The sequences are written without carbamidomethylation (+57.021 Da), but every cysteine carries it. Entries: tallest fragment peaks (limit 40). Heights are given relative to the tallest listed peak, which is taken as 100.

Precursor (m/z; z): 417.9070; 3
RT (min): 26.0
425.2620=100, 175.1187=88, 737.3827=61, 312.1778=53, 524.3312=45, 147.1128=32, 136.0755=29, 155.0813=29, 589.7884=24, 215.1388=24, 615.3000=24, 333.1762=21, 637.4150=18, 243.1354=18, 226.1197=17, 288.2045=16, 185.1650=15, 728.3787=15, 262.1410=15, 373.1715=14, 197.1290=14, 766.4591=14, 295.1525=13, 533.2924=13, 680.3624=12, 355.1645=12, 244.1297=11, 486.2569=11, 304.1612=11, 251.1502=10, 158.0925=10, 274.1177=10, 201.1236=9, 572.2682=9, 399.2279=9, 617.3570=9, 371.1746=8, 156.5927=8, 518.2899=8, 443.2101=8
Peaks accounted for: 175.1187 y1 +R; 312.1778 y2 +H; 156.5927 y2^2; 425.2620 y3 +I; 524.3312 y4 +V; 637.4150 y5 +L; 766.4591 y6 +E; 244.1297 b2 +DK; 373.1715 b3 +E; 486.2569 b4 +I; 615.3000 b5 +E; 728.3787 b6 +L; 158.0925 y1-17; 295.1525 y2-17; 226.1197 b2-18; 355.1645 b3-18; 215.1388 internal EI-28; 243.1354 internal EI; 251.1502 internal IH
Plausible peptides:
1. DKEIELVIHR | 0.99
PTMs: none
Formula: C55H94N16O17
Monoisotopic mass: 1250.6983 Da
Share of listed intensity explained: 58%
Bond coverage: 8 of 9
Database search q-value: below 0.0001
Source protein: Centrosomal protein of 131 kDa (CEP131, Q9UPN4)
Protein positions: 897-906
Observed mass: 1250.699 Da
Order not fixed by the main ion series: D1-K2

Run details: The sample originates from Homo sapiens. Recorded for this sample: strain: HEK293T; material: cells; genotype: overexpression of GFP-USF2; treatment: GFP-Trap pull-down (bait GFP-USF2); extract: GFP-Trap eluate. Digested with trypsin. Instrument: Orbitrap Exploris 240 (fragmentation by HCD).